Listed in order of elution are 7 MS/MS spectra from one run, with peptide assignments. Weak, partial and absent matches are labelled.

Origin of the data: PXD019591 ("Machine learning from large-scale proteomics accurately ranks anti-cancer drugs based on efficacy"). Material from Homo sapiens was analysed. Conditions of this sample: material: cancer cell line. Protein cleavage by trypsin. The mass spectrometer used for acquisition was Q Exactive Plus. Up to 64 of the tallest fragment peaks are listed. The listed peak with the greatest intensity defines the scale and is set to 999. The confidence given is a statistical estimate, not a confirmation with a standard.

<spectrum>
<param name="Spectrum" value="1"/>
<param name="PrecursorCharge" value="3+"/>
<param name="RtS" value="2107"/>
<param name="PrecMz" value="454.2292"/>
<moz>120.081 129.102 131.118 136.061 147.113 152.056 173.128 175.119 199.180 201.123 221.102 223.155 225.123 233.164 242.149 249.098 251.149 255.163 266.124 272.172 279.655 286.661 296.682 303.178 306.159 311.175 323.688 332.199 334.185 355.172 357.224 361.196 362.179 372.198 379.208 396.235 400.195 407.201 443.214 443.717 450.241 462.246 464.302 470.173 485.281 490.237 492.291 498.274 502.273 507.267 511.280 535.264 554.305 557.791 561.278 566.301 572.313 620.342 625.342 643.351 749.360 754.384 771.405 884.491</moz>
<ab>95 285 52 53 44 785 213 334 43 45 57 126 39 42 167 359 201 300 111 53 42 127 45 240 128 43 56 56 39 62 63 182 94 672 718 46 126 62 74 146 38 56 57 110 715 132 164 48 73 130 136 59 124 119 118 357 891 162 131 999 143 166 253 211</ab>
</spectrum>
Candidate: LQHLQASLS[Phospho]QR [99%]
Error: -0.2 ppm
From protein: ATP-dependent DNA helicase Q4 (RECQL4, O94761)
Taxon: Homo sapiens
Peak labels: internal-SL-CO (173.128), y(1) (175.119), internal-SL (201.123), internal-HL-CO (223.155), b(2)-NH3 (225.123), b(2) (242.149), internal-HL (251.149), internal-QH (266.124), y(5)-H3PO4++ (286.661), y(2) (303.178), b(3)-H2O (361.196), b(3)-NH3 (362.179), y(3)-H3PO4 (372.198), b(3) (379.208), internal-HLQA (450.241), y(3) (470.173), y(4)-H3PO4 (485.281), b(4) (492.291), internal-QHLQ (507.267), y(9)-H3PO4++ (511.280), y(5)-H3PO4 (572.313), y(6)-H3PO4 (643.351), y(7)-H3PO4 (771.405), y(8)-H3PO4 (884.491)

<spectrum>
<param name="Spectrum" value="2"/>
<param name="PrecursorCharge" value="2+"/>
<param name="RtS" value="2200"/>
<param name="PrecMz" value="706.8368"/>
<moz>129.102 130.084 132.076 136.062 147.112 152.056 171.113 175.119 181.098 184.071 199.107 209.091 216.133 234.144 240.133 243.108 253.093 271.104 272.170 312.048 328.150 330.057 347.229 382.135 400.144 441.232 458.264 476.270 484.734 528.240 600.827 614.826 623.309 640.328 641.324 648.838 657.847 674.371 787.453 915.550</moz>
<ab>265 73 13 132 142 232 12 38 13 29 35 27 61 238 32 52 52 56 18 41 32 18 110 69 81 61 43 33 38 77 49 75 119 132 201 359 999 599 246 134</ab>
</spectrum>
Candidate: NS[Phospho]SEKLPTELSK [80%]; NSS[Phospho]EKLPTELSK [20%]
Same sequence; the site is what is uncertain.
From protein: Coilin (COIL, P38432)
Taxon: Homo sapiens
Peak labels (first sequence): y(1)-H2O (129.102), y(1)-NH3 (130.084), y(1) (147.112), internal-PT-CO (171.113), internal-PT-H2O (181.098), b(2)-H3PO4 (184.071), internal-PT (199.107), y(2)-H2O (216.133), y(2) (234.144), b(3)-H3PO4 (271.104), internal-PTE (328.150), y(3) (347.229), b(4)-H3PO4 (400.144), internal-LPTE (441.232), y(4)-H2O (458.264), y(4) (476.270), b(9)-H3PO4++ (484.734), b(5)-H3PO4 (528.240), y(11)-H3PO4++ (600.827), b(6)-H3PO4 (641.324), precursor-H3PO4++ (657.847), y(6) (674.371), y(7) (787.453), y(8) (915.550)

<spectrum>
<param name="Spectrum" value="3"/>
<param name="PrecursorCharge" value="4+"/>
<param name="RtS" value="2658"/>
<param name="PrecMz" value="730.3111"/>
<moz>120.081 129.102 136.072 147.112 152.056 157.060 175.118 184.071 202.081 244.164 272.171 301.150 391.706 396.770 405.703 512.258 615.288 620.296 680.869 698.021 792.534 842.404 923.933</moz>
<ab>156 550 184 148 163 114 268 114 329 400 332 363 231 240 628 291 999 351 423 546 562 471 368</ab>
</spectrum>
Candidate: NSVQSGES[Phospho]DSDEEEES[Phospho]KEPPIKLPK [10%]; NSVQSGESDS[Phospho]DEEEES[Phospho]KEPPIKLPK [10%]; NSVQS[Phospho]GESDSDEEEES[Phospho]KEPPIKLPK [10%]; NSVQSGES[Phospho]DS[Phospho]DEEEESKEPPIKLPK [10%]; something else [60%]
Same sequence; the site is what is uncertain.
Peak labels (first sequence): y(1)-H2O (129.102), y(1) (147.112), b(2)-H2O (184.071), b(2) (202.081), y(2) (244.164), b(3) (301.150), y(7)++ (396.770), y(7) (792.534)

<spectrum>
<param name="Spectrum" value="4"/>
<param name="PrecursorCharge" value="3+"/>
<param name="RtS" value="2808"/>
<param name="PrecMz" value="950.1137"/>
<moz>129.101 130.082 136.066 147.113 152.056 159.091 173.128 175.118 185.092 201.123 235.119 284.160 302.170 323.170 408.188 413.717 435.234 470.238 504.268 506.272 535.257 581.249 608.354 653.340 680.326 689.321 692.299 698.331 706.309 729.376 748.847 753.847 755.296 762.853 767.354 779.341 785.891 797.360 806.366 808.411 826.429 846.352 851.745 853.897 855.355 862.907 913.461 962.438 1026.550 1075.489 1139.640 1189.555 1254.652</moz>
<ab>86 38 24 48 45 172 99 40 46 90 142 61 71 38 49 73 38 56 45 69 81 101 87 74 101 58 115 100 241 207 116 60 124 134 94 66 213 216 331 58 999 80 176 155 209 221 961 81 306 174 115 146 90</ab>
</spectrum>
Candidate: LSPHAFKTES[Phospho]GEETDLISPPQEEVK [60%]; LSPHAFKT[Phospho]ESGEETDLISPPQEEVK [40%]
Same sequence; the site is what is uncertain.
From protein: Trans-Golgi network integral membrane protein 2 (TGOLN2, O43493)
Taxon: Homo sapiens
Peak labels (first sequence): y(1)-H2O (129.101), y(1) (147.113), a(2) (173.128), internal-SP (185.092), b(2) (201.123), internal-PH (235.119), internal-PPQ (323.170), y(7)++ (413.717), b(4) (435.234), y(4) (504.268), b(5) (506.272), b(10)-NH3++ (581.249), b(6) (653.340), internal-PPQEEV (680.326), b(13)-H3PO4++ (698.331), y(6) (729.376), b(14)-H3PO4++ (748.847), b(15)-H3PO4++ (806.366), y(7) (826.429), b(15)-H2O++ (846.352), b(15)++ (855.355), b(16)-H3PO4++ (862.907), y(8) (913.461), y(9) (1026.550), y(10) (1139.640), y(11) (1254.652)

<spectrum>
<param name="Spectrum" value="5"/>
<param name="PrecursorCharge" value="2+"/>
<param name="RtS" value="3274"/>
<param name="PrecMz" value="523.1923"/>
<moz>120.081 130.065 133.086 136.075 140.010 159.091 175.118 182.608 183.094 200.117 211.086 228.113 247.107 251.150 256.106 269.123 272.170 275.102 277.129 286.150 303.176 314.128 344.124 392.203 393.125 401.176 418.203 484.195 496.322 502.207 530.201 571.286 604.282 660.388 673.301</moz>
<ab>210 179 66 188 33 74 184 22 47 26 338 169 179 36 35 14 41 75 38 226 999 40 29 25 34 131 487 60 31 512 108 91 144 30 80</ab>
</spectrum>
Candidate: [Gln->pyro-Glu]-QYS[Phospho]WDQR [99%]
Error: -0.2 ppm
From protein: Protein XRP2 (RP2, O75695)
Taxon: Homo sapiens
Peak labels: Y immonium (136.075), W immonium (159.091), y(1) (175.118), a(2) (247.107), b(2) (275.102), y(2)-NH3 (286.150), y(2) (303.176), b(3)-H3PO4 (344.124), y(3)-NH3 (401.176), y(3) (418.203), b(4)-H3PO4 (530.201), y(4) (604.282), y(5)-H3PO4 (673.301)

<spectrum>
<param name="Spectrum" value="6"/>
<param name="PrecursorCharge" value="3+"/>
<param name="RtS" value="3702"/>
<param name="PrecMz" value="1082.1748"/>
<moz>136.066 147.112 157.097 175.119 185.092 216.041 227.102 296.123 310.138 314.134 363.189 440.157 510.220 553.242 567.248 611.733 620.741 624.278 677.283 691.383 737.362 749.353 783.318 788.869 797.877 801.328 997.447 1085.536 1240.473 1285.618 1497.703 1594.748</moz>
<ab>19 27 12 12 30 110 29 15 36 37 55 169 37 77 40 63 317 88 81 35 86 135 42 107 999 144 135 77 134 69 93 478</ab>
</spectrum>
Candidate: SPEEGAETPVY[Phospho]LALLPPDAEGPHGQFVSEK [85%]; something else [15%]
Error: +0.4 ppm
From protein: Carbonyl reductase [NADPH] 1 (CBR1, P16152)
Taxon: Homo sapiens
Peak labels: y(1) (147.112), a(2) (157.097), b(2) (185.092), Y(ph) immonium (216.041), internal-PE (227.102), b(3)-H2O (296.123), internal-PPD (310.138), b(3) (314.134), y(3) (363.189), internal-PVY[Phospho] (440.157), internal-PPDAE (510.220), internal-PVY[Phospho]L (553.242), internal-PVY[Phospho]LA (624.278), internal-PVY[Phospho]LAL (737.362), y(14)++ (749.353), b(8)-H2O (783.318), y(15)-H2O++ (788.869), y(15)++ (797.877), b(8) (801.328), b(10) (997.447), y(10) (1085.536), b(11) (1240.473), y(12) (1285.618), y(14) (1497.703), y(15) (1594.748)

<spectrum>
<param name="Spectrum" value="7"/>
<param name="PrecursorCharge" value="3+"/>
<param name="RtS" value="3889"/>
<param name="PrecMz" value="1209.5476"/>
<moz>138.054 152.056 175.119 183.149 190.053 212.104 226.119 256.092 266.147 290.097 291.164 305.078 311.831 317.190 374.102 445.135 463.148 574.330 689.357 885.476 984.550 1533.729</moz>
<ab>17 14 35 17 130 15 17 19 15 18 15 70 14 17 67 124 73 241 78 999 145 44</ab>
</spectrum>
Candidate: [Acetyl]-M[Oxidation]DSAGQDINLNS[Phospho]PNKGLLSDSMTDVPVDTGVAAR [55%]; [Acetyl]-M[Oxidation]DSAGQDINLNSPNKGLLS[Phospho]DSMTDVPVDTGVAAR [20%]; [Acetyl]-M[Oxidation]DS[Phospho]AGQDINLNSPNKGLLSDSMTDVPVDTGVAAR [10%]; [Acetyl]-M[Oxidation]DSAGQDINLNSPNKGLLSDS[Phospho]MTDVPVDTGVAAR [5%]; something else [10%]
Same sequence; the site is what is uncertain.
From protein: Tumor protein D54 (TPD52L2, O43399)
Taxon: Homo sapiens
Peak labels (first sequence): y(1) (175.119), b(1) (190.053), internal-PN (212.104), internal-SDS (290.097), b(2) (305.078), y(3) (317.190), b(3)-H2O (374.102), b(4)-H2O (445.135), b(4) (463.148), y(6) (574.330), y(7) (689.357), y(9) (885.476), y(10) (984.550), y(15) (1533.729)